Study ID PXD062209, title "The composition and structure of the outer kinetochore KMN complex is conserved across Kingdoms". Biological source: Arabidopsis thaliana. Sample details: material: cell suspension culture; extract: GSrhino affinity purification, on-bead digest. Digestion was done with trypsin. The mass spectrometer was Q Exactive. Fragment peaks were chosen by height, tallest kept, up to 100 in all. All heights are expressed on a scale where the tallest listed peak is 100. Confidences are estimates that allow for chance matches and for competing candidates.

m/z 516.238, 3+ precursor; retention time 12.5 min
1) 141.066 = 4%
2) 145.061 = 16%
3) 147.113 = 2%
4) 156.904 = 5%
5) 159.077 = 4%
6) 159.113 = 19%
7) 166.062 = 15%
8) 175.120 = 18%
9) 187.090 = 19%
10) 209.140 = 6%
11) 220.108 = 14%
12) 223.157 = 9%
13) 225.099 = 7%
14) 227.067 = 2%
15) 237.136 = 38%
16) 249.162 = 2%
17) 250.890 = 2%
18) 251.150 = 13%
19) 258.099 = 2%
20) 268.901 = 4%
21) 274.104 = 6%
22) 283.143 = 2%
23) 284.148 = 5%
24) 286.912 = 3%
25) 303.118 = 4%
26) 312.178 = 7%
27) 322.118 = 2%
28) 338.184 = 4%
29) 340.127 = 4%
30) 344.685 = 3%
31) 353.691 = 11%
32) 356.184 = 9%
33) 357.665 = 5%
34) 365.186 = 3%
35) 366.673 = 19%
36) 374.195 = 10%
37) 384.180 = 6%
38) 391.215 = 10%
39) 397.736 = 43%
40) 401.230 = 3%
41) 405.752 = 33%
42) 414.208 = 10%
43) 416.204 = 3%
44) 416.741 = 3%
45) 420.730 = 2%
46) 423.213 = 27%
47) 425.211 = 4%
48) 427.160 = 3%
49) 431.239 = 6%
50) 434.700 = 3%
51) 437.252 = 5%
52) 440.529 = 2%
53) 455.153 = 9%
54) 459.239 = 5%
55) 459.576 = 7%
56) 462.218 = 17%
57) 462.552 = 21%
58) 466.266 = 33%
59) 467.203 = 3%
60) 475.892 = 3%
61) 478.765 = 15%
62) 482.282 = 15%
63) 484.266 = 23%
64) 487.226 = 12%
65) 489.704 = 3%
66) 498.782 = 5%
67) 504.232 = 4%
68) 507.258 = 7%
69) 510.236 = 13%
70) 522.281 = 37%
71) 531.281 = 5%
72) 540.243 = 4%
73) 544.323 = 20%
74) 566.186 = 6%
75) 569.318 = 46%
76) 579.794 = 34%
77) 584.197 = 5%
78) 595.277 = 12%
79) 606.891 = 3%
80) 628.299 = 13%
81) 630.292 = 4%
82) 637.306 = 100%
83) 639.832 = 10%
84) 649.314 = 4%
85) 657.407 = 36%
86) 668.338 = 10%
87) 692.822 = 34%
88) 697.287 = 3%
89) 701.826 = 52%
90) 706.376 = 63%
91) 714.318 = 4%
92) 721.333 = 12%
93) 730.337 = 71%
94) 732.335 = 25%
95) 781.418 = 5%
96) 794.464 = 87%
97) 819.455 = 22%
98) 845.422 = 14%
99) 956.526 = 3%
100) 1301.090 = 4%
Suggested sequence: SGEDDSHIHSGIHR
Assignment confidence: secure
Monoisotopic mass: 1545.6920 Da | Matched intensity: 47% | Backbone bonds with an ion: 12 of 13 | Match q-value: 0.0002 | Precursor neutral mass: 1545.692 Da | Residues the ladder does not order: G11-I12
Explained peaks:
175.120  y(1)
312.178  y(2)
482.282  y(4)
569.318  y(5)
706.376  y(6)
353.691  y(6)^2+
819.455  y(7)
956.526  y(8)
478.765  y(8)^2+
522.281  y(9)^2+
579.794  y(10)^2+
637.306  y(11)^2+
701.826  y(12)^2+
730.337  y(13)^2+
487.226  y(13)^3+
145.061  b(2)
274.104  b(3)
489.704  b(9)^2+
344.685  y(6)-H2O^2+
401.230  y(7)-H2O^2+
628.299  y(11)-H2O^2+
692.822  y(12)-H2O^2+
721.333  y(13)-H2O^2+
510.236  prec-H2O^3+
223.157  int. HI-CO
225.099  int. SH
251.150  int. HI
322.118  int. DSH-H2O
338.184  int. SHI
340.127  int. DSH
455.153  int. DDSH
Likely interfering peptide: SVIHTEM(+15.99)AK (2+), giving y(1) 147.113, y(3) 365.186, b(4) 437.252, y(5) 595.277, y(6) 732.335, y(7) 845.422